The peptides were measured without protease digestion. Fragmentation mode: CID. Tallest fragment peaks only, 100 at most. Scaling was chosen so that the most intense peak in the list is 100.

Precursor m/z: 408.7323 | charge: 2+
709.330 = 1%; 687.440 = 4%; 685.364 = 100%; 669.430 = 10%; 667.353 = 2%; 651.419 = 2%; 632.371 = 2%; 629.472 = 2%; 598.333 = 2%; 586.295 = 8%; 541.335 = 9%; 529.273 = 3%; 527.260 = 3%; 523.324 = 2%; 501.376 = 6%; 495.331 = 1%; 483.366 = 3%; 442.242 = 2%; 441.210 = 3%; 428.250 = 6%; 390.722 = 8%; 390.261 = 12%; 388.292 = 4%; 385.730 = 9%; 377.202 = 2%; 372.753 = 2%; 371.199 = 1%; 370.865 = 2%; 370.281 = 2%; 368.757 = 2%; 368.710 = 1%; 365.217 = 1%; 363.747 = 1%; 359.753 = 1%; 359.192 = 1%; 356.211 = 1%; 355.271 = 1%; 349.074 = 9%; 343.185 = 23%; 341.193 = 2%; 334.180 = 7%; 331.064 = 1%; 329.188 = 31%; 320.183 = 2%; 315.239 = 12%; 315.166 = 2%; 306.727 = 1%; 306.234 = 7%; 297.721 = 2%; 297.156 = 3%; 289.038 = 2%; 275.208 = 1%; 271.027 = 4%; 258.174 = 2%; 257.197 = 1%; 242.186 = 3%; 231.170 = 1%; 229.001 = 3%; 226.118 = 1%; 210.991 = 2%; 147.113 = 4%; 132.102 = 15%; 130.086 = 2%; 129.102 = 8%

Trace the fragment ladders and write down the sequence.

Precursor record: m/z 408.7323 | charge 2+ | neutral mass 815.450 Da.

y series, C-terminal residue first, counted from water plus a proton (19.018):
y1 132.102: +113.084 = L/I
y2 231.170: +99.068 = V
y? 632.371: +401.201 = a gap, not read here
End of the y ladder to MH+: 184.09 = a gap, perhaps P + S

b series read N-terminus first; origin at a proton (1.007):
b? 341.193: +340.186 = a gap, not read here
b? 442.242: +101.049 = T
b? 529.273: +87.031 = S
b? 586.295: +57.022 = G
b? 685.364: +99.069 = V
Taking water and the last b ion from MH+ leaves 113.08 = L/I

Between the cleavages of b 341.193 and y 632.371, by the precursor mass: 156.10 = R

Putting the steps together: [184.09]RTSGVL. This is not a full sequence. Leu and Ile weigh the same, so both are written L.

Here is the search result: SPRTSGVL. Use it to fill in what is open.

184.09 = SP (calculated 184.085)
Total: 815.450 Da calculated, 815.450 Da from the precursor.

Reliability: 90%
Also possible: SPTRSGVL [10%]
Annotated peaks (best match):
685.364  b(7)
343.185  b(7)++
132.102  y(1)
586.295  b(6)
334.180  b(7)-H2O++
529.273  b(5)
341.193  b(3)
442.242  b(4)
632.371  y(6)
667.353  b(7)-H2O
598.333  PRTSGV internal
231.170  y(2)
365.217  y(7)++
356.211  y(7)-H2O++